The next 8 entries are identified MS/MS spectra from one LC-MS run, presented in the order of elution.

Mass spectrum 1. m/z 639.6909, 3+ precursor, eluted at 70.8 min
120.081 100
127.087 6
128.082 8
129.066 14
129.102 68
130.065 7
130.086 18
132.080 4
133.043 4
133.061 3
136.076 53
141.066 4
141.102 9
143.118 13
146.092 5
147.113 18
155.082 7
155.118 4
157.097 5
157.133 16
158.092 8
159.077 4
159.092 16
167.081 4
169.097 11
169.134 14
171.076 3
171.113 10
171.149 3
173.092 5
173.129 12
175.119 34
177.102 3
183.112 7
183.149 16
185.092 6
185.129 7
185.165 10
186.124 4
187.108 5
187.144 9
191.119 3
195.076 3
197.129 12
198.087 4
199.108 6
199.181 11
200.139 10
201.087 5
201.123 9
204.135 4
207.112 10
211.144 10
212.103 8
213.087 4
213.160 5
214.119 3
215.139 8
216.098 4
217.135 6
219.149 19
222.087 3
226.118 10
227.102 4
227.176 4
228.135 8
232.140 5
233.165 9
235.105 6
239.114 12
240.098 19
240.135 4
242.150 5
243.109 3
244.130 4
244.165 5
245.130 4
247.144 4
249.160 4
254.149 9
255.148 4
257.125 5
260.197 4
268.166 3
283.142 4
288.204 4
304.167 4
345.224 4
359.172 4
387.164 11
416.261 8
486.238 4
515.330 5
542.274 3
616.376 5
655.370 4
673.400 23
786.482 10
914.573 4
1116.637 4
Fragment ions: imm F = 120.081, y1+ = 175.119, y7+ = 673.400, b2-NH3+ = 240.098, b2-H2O+ = 239.114, b3-NH3+ = 387.164, y8+ = 786.482, y1-NH3+ = 158.092, y4+ = 416.261, int. ALG = 242.150, y2+ = 232.140, y5+ = 515.330, b2+ = 257.125, y6+ = 616.376, int. FVG = 304.167, y3+ = 345.224, y11+ = 1116.637, b4-NH3+ = 486.238, y9+ = 914.573, b5-H2O+ = 542.274
Leading candidate: QQFVGLQSDKLGTVALGR
Probability: 0.99

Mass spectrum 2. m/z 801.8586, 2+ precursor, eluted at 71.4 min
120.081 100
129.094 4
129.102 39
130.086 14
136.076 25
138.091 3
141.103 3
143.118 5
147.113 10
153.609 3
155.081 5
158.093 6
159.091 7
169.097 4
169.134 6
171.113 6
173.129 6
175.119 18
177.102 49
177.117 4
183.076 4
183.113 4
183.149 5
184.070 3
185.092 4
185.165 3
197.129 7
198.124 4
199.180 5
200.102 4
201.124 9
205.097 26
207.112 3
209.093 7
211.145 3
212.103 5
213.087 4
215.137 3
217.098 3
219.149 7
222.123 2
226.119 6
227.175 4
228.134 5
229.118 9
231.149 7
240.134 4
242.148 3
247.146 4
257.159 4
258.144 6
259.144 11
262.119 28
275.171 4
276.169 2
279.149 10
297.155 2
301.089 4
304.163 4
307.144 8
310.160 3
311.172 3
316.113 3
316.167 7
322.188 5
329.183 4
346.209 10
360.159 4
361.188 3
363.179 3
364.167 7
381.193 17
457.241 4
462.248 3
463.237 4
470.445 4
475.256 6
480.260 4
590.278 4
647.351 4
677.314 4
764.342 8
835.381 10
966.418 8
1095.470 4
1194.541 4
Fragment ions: imm F = 120.081, a2+ = 177.102, y1-H2O+ = 129.102, b3+ = 262.119, b2+ = 205.097, y1-NH3+ = 130.086, y3+ = 346.209, y1+ = 147.113, y8+ = 835.381, int. VE = 229.118, int. VE-CO = 201.124, y9+ = 966.418, y7+ = 764.342, int. FV-CO = 219.149, y4+ = 475.256, y2-NH3+ = 258.144, y10+ = 1095.470, y11+ = 1194.541, int. GFV = 304.163, y2+ = 275.171, y6+ = 677.314, int. FV = 247.146, y4-H2O+ = 457.241, int. AQ = 200.102, y3-NH3+ = 329.183, y2-H2O+ = 257.159, y5+ = 590.278, int. VEM = 360.159, int. DEA = 316.113
Leading candidate: GFGFVEMASSDEAQK
Probability: 0.99

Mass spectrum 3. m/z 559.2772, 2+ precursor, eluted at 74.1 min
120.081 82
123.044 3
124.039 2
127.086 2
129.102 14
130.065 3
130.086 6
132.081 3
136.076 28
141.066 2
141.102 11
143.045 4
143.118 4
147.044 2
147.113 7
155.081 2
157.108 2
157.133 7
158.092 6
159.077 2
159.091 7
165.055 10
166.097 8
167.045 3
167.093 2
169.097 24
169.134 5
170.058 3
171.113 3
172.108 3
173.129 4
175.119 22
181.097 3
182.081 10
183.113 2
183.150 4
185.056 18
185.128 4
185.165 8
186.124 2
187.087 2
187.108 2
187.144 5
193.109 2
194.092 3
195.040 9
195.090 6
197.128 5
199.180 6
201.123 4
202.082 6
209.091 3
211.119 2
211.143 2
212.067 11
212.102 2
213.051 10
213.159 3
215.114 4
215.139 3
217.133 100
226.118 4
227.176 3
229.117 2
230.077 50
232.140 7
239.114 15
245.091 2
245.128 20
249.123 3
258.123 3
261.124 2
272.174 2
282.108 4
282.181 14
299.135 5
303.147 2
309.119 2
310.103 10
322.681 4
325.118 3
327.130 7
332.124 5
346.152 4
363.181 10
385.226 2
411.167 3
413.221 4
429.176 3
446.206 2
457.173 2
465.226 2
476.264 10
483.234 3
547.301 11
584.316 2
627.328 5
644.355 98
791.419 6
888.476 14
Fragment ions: int. PF-CO = 217.133, y6+ = 644.355, imm F = 120.081, b2+ = 230.077, int. PA = 169.097, y1+ = 175.119, int. PF = 245.128, y8+ = 888.476, int. PAI = 282.181, b2-H2O+ = 212.067, y5+ = 547.301, int. PA-CO = 141.102, b3-NH3+ = 310.103, y4+ = 476.264, b2-NH3+ = 213.051, y3+ = 363.181, b3+ = 327.130, y2+ = 232.140, int. AI-CO = 157.133, y1-NH3+ = 158.092, y7+ = 791.419, a2+ = 202.082, y6-NH3+ = 627.328, a3+ = 299.135, y3-NH3+ = 346.152, y2-NH3+ = 215.114, y6++ = 322.681, int. PFPA = 413.221, int. AI = 185.128, b4-NH3+ = 457.173, b3-H2O+ = 309.119, y1-H2O+ = 157.108, int. NP = 212.102
Leading candidate: DNPFPAIMGR
Probability: 0.99

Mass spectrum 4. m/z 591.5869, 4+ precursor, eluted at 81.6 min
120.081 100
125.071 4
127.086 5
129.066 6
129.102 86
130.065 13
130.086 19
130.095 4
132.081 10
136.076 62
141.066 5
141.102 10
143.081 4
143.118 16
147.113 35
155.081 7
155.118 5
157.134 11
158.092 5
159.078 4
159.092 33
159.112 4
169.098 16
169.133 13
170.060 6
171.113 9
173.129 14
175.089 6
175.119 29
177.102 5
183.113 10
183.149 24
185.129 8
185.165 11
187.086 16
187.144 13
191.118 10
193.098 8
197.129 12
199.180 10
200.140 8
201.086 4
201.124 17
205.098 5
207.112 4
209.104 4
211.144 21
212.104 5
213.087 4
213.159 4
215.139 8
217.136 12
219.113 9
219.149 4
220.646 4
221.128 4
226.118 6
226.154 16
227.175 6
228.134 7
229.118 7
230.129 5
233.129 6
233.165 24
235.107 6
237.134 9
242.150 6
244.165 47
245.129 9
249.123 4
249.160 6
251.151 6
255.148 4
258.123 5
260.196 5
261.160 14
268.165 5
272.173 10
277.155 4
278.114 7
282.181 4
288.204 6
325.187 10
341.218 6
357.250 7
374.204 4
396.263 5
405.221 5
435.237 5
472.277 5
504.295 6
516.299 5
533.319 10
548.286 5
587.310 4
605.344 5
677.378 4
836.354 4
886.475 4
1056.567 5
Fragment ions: y1-H2O+ = 129.102, y2+ = 244.165, y1+ = 147.113, imm W = 159.092, y1-NH3+ = 130.086, b2+ = 226.154, b5+ = 533.319, y3+ = 357.250, b5-NH3+ = 516.299, y4+ = 472.277, b4+ = 396.263, y9+ = 1056.567, y7+ = 886.475, y5+ = 587.310
Leading candidate: KPAVHVTPLNHIGLWIDDLPK
Probability: 0.99

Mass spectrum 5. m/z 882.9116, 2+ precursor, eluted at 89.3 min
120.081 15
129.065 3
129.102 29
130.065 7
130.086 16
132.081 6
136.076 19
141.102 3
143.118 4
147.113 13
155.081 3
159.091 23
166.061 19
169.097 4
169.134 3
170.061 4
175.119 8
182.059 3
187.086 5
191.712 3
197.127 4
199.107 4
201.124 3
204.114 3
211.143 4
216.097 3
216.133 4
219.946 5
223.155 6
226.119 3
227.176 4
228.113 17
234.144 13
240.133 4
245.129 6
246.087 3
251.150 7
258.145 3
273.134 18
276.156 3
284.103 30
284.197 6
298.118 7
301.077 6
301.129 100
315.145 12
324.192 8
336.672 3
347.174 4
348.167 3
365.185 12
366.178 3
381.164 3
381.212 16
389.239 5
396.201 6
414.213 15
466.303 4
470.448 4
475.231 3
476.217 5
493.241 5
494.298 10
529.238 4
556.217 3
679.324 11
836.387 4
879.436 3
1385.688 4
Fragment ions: b2+ = 301.129, y1-H2O+ = 129.102, imm W = 159.091, imm Y = 136.076, a2+ = 273.134, y1-NH3+ = 130.086, b3+ = 414.213, y1+ = 147.113, y2+ = 234.144, y3+ = 365.185, int. WQ = 315.145, y5+ = 679.324, int. HL = 251.150, b3-H2O+ = 396.201, int. HL-CO = 223.155, y4-NH3+ = 476.217, y4+ = 493.241, y2-H2O+ = 216.133, y3-H2O+ = 347.174, b4+ = 529.238, y7+ = 879.436, int. HLD = 366.178, int. NT = 216.097, y4-H2O+ = 475.231, int. TV = 201.124
Leading candidate: YHLDGWNTVWQMSK
Probability: 0.99

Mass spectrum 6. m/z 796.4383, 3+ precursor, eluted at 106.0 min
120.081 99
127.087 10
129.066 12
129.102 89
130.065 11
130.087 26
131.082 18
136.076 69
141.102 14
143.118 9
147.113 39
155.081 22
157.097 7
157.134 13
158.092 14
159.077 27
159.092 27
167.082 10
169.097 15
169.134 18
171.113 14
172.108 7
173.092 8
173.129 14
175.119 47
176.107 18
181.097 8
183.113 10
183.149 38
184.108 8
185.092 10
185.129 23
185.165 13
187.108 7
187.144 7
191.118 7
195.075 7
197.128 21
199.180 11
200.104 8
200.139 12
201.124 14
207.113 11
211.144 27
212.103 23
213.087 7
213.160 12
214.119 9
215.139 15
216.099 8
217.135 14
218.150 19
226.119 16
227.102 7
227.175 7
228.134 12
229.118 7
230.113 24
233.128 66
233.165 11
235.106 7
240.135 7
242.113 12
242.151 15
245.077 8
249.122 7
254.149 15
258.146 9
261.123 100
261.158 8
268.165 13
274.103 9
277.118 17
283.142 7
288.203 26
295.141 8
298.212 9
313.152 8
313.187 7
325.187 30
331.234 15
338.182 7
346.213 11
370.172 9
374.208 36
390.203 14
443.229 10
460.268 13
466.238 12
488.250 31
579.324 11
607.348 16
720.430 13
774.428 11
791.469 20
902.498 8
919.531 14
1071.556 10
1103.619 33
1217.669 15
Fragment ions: imm F = 120.081, y1-H2O+ = 129.102, y1+ = 147.113, int. PGVA = 325.187, b2+ = 159.077, y1-NH3+ = 130.087, int. ATG = 230.113, int. ATG-H2O = 212.103, y7+ = 791.469, y2+ = 218.150, a2+ = 131.082, y5+ = 607.348, y3+ = 331.234, int. PGV = 254.149, y2-NH3+ = 201.124, int. IFE = 390.203, y8+ = 919.531, y6+ = 720.430, b3-H2O+ = 242.113, int. GVA = 228.134, y2-H2O+ = 200.139, b4-H2O+ = 370.172, int. TGD = 274.103, y8-NH3+ = 902.498, int. LQA = 313.187
Leading candidate: SATQIKPGVATGDELQAIFELAK
Probability: 0.90

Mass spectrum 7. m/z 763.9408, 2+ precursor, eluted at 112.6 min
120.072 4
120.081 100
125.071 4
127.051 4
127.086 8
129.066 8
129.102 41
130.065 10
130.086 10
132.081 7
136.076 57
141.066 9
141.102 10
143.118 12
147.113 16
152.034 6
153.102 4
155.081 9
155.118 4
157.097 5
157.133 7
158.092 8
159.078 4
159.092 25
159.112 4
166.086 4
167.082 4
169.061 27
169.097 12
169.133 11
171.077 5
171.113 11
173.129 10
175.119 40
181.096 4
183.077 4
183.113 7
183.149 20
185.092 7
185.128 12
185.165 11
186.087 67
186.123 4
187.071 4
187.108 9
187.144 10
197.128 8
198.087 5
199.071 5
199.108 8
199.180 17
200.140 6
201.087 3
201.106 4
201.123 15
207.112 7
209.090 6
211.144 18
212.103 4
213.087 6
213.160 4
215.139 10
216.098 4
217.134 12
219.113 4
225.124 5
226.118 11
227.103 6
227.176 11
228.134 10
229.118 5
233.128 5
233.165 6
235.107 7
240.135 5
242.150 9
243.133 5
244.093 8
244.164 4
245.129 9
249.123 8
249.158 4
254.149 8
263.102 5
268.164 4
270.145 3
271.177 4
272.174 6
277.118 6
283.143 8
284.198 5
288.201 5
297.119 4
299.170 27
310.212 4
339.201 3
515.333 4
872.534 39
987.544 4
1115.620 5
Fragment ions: imm F = 120.081, b2+ = 186.087, y1+ = 175.119, y7+ = 872.534, b3+ = 299.170, b2-NH3+ = 169.061, a2+ = 158.092, y9+ = 1115.620, y2+ = 288.201, a3+ = 271.177, y4+ = 515.333
Leading candidate: GQLLQDPFLNILR
Probability: 0.99

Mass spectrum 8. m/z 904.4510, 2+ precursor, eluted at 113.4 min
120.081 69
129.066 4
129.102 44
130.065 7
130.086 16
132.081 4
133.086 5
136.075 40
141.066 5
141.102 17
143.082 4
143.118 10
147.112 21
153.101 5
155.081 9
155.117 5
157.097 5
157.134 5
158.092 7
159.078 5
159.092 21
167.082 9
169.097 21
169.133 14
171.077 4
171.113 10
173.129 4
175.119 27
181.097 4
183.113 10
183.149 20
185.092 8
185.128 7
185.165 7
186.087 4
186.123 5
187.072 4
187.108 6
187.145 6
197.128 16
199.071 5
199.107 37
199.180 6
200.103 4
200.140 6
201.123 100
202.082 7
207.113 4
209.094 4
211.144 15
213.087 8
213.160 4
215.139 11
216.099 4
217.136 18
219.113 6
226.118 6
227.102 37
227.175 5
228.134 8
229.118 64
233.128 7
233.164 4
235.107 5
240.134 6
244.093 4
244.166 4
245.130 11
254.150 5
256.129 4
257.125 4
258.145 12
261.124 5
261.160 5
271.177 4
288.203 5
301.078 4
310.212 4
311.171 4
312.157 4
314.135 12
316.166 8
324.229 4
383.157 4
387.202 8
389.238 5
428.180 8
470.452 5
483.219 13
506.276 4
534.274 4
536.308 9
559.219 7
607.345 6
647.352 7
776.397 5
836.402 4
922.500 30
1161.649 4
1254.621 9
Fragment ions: a2+ = 201.123, imm F = 120.081, b2+ = 229.118, y1-H2O+ = 129.102, y8+ = 922.500, y1+ = 147.112, y1-NH3+ = 130.086, y2-H2O+ = 258.145, int. PES = 314.135, y4+ = 536.308, y11+ = 1254.621, int. PAF = 316.166, int. PESN = 428.180, int. PAFA = 387.202, int. PESNM = 559.219, int. PAFAFL = 647.352, y5+ = 607.345, y3+ = 389.238, int. LVP = 310.212
Leading candidate: DLVPESNMPAFAFLEK
Probability: 0.90

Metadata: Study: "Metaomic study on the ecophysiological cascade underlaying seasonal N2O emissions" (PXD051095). Recorded for this sample: organism: wastewater treatment plant microbial community; extract: total protein, tryptic peptides. Proteins were cut into peptides with trypsin. Note that the data were acquired on Q Exactive Plus with HCD fragmentation.